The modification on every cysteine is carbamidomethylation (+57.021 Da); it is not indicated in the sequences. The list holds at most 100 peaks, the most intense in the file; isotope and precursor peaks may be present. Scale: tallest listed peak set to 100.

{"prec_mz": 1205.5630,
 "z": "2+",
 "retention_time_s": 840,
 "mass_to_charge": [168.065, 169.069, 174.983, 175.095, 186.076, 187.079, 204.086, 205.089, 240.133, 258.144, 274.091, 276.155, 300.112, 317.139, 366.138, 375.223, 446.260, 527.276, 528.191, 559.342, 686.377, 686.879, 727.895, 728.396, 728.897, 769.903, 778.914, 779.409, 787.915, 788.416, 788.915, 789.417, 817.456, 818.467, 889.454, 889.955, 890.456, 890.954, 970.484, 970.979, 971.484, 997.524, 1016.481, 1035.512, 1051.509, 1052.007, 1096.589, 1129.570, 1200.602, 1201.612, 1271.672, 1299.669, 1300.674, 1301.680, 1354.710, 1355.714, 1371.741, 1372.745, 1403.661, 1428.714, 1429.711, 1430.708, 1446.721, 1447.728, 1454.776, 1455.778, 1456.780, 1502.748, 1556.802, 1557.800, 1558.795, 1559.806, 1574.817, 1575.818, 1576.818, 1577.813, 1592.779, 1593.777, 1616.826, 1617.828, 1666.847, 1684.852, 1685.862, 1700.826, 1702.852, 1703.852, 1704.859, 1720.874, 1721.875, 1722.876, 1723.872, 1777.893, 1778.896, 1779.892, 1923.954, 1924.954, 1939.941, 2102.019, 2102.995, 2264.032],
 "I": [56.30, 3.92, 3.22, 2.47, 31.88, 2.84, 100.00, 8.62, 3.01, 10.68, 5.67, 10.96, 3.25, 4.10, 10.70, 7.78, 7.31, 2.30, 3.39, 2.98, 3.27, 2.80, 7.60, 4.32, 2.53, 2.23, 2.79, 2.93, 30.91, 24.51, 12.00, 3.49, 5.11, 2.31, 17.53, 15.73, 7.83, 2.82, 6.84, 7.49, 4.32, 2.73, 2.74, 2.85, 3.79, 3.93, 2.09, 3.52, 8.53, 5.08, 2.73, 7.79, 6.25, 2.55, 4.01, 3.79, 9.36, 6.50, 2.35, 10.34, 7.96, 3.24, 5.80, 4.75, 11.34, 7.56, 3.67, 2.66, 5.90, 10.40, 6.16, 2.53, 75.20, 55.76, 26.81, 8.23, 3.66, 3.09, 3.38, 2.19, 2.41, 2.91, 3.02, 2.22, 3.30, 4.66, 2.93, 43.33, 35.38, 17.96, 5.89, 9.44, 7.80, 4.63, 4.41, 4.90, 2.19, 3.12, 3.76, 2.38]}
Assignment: CRPIN(HexNAc2Hex3Fuc1)ATLAVEK [90%]
Mass error: +1.0 ppm | Explained intensity: 77% | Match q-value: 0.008 | Precursor neutral mass: 2409.111 Da | Order not fixed by the main ion series: C1-R2, P3-I4, N5-T7, E11-K12
Labelled peaks: 168.065 (ox HexNAc-2H2O), 169.069 (ox HexNAc-2H2O 13C), 186.076 (ox HexNAc-H2O), 187.079 (ox HexNAc-H2O 13C), 204.086 (ox HexNAc), 205.089 (ox HexNAc 13C), 258.144 (y2-18), 276.155 (y2), 300.112 (b2-17), 317.139 (b2), 366.138 (ox HexHexNAc), 375.223 (y3), 446.260 (y4), 527.276 (b4), 528.191 (ox Hex2HexNAc), 559.342 (y5), 686.377 (Y0^2), 686.879 (Y0^2 13C), 787.915 (Y1^2), 788.416 (Y1^2 13C), 788.915 (Y1^2 13C2), 789.417 (Y1^2 13C3), 889.454 (Y2^2), 889.955 (Y2^2 13C), 890.456 (Y2^2 13C2), 890.954 (Y2^2 13C3), 970.484 (Y3^2), 970.979 (Y3^2 13C), 971.484 (Y3^2 13C2), 997.524 (b9), 1051.509 (Y4^2), 1052.007 (Y4^2 13C), 1096.589 (b10), 1371.741 (Y0), 1372.745 (Y0 13C), 1574.817 (Y1), 1575.818 (Y1 13C), 1576.818 (Y1 13C2), 1577.813 (Y1 13C3), 1720.874 (Y1+Fuc), 1721.875 (Y1+Fuc 13C), 1722.876 (Y1+Fuc 13C2), 1723.872 (Y1+Fuc 13C3), 1777.893 (Y2), 1778.896 (Y2 13C), 1779.892 (Y2 13C2), 1923.954 (Y2+Fuc), 1924.954 (Y2+Fuc 13C), 1939.941 (Y3), 2102.019 (Y4), 2264.032 (Y5)

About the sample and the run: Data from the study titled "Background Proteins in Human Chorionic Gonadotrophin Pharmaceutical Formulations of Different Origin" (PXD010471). The sample originates from Homo sapiens. Peptides were generated by digestion with trypsin. Run on Q Exactive, fragmented with HCD.